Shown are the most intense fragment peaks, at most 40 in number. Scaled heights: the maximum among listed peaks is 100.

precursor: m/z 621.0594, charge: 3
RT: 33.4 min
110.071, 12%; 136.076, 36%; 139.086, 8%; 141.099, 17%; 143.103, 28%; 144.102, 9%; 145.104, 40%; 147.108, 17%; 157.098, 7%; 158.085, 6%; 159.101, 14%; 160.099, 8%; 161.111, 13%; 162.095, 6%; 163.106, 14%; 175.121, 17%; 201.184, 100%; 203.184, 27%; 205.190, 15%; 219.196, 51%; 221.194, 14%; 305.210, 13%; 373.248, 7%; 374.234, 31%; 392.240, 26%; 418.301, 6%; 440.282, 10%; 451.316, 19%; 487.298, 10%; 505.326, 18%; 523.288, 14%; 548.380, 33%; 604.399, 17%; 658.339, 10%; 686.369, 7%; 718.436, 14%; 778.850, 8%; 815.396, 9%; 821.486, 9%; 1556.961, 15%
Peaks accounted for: 451.316 y1, 548.380 y2, 392.240 b1, 505.326 b2, 604.399 b3, 718.436 b4, 136.076 imm Y, 305.210 intact tag
Interpretation: [iTRAQ8plex]-SIVNYK[iTRAQ8plex]PK[iTRAQ8plex], 99%
Formula: C65[13C]21H145N20[15N]3O21 | Calculated monoisotopic mass: 1860.1601 Da | Error: -2.0 ppm | Backbone bonds with an ion: 6 of 7 | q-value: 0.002 | Protein match: Alpha-actinin-1 (ACTN1, P12814) | Measured neutral mass: 1860.156 Da | Stretches of unproven order: Y5-K6

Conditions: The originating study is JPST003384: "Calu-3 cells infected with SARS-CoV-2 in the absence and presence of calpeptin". The sample was prepared from Homo sapiens. Experimental condition: strain: Calu-3; material: cells. The digestion used trypsin. Measured on TripleTOF 5600.